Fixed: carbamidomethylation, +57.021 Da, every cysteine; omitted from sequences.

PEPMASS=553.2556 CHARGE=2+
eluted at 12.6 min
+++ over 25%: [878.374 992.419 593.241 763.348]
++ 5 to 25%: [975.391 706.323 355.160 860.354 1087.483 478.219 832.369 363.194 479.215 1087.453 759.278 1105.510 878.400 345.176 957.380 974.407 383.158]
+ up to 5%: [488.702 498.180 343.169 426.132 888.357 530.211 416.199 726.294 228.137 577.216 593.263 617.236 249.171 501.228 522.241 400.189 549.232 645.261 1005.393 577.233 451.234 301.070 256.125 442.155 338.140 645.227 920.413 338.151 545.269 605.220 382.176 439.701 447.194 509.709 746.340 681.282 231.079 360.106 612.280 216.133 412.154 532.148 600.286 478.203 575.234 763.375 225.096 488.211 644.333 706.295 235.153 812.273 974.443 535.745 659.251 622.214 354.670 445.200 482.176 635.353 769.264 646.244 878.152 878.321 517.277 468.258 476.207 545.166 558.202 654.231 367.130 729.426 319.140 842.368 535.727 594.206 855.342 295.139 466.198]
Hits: {"LNN(deam)GLDDESK": "99%"}
Chemical formula: C44H72N12O21
Matched intensity: 62%
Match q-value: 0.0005
Species: Brucella abortus
Observed mass: 1104.497 Da
Assignments: 216.133: y2-H2O+; 228.137: b2+; 345.176: y3-H2O+; 360.106: internal-DDE; 363.194: y3+; 382.176: y7++; 383.158: b4-NH3+; 400.189: b4+; 478.219: y4+; 575.234: y5-H2O+; 593.241: y5+; 706.323: y6+; 726.294: b7-NH3+; 763.348: y7+; 855.342: b8-NH3+; 860.354: y8-H2O+; 878.374: y8+; 974.407: y9-H2O+; 975.391: y9-NH3+; 992.419: y9+; 1105.510: parent+

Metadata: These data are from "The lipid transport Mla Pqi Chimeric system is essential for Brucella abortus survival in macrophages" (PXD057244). The biological material was derived from Brucella abortus. The sample: material: cell lysate; extract: Strep-tag affinity pull-down of MpcA (MagStrep XT beads). Protease: trypsin. Spectrometer: timsTOF Pro.